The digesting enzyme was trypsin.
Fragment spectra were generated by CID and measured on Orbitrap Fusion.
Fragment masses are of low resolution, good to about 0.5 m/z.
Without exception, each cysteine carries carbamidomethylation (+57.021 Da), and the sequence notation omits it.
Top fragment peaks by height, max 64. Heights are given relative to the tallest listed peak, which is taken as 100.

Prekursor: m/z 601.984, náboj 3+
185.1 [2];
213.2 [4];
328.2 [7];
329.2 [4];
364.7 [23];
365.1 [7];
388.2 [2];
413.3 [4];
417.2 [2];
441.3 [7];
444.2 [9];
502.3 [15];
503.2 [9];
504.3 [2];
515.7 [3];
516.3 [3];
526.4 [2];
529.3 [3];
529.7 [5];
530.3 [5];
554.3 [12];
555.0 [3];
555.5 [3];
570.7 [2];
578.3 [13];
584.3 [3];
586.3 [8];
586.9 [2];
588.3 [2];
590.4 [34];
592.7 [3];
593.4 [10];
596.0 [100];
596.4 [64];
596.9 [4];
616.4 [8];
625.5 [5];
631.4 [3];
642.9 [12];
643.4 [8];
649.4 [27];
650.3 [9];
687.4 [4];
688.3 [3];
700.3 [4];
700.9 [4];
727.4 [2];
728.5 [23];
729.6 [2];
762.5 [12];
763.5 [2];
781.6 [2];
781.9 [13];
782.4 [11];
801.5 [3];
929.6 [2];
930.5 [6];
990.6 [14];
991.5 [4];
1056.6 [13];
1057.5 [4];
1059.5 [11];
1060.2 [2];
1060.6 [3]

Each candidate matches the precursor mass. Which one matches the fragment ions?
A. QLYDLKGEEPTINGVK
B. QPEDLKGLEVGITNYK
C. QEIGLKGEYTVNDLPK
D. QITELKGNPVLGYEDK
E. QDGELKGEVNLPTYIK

A, peptide QLYDLKGEEPTINGVK.

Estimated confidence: 0.99
What each peak is:
ion	m/z
y7++	364.7
b3-NH3	388.2
y4	417.2
b4-H2O	502.3
y5	530.3
b10-H2O++	578.3
y11++	586.3
precursor-H2O+++	596.0
b5-NH3	616.4
y6	631.4
y12++	642.9
y13++	700.3
y7	728.5
y7 iso1	729.6
y14++	781.9
b7-NH3	801.5
b9-NH3	1059.5